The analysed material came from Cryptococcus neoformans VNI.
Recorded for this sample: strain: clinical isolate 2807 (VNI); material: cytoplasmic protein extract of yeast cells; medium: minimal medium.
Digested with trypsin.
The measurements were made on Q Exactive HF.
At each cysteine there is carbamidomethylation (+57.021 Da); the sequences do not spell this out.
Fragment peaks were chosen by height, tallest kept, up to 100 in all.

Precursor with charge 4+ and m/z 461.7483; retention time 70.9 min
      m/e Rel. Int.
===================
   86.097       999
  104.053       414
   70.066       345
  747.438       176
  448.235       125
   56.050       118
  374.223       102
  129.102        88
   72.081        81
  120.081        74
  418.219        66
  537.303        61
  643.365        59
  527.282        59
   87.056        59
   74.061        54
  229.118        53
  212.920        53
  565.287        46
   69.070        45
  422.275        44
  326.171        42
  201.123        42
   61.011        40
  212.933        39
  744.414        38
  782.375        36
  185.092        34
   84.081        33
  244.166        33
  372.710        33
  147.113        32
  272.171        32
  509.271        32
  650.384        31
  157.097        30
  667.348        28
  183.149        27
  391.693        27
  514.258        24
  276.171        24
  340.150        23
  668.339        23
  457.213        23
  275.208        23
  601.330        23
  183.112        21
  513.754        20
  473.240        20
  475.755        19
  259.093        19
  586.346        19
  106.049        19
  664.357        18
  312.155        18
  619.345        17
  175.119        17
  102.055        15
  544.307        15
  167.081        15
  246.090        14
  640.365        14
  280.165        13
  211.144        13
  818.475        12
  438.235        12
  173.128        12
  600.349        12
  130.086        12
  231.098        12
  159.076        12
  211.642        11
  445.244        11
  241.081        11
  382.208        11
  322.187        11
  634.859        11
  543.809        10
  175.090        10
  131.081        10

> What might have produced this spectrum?
IDERPGLNMAPLDFKK (0.99)

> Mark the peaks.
[(70.066, "imm. P"), (74.061, "y1++"), (84.081, "imm. K-NH3"), (86.097, "imm. L/I"), (87.056, "imm. N"), (102.055, "imm. E"), (104.053, "imm. M"), (120.081, "imm. F"), (129.102, "y1-H2O"), (130.086, "y1-NH3"), (147.113, "y1"), (183.149, "internal PL-CO"), (201.123, "a2"), (211.144, "internal PL"), (211.642, "y3++"), (229.118, "b2"), (246.090, "internal NM"), (275.208, "y2"), (276.171, "internal FK"), (326.171, "internal PLD"), (340.150, "b3-H2O"), (374.223, "y6++"), (382.208, "b7-H2O++"), (422.275, "y3"), (448.235, "b8++"), (473.240, "internal PLDF"), (513.754, "b9++"), (514.258, "b4"), (537.303, "y4"), (601.330, "internal PLDFK"), (650.384, "y5"), (668.339, "b6"), (747.438, "y6"), (818.475, "y7")]

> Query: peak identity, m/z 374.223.
The peak at m/z 374.223 is assigned to y6++, which represents the last 6 residues (PLDFKK), charge 2+.

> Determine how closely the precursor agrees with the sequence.
With a calculated m/z of 461.7488, the error comes to -1.1 ppm.

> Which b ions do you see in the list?
b2, b4, b6, b8 and b9.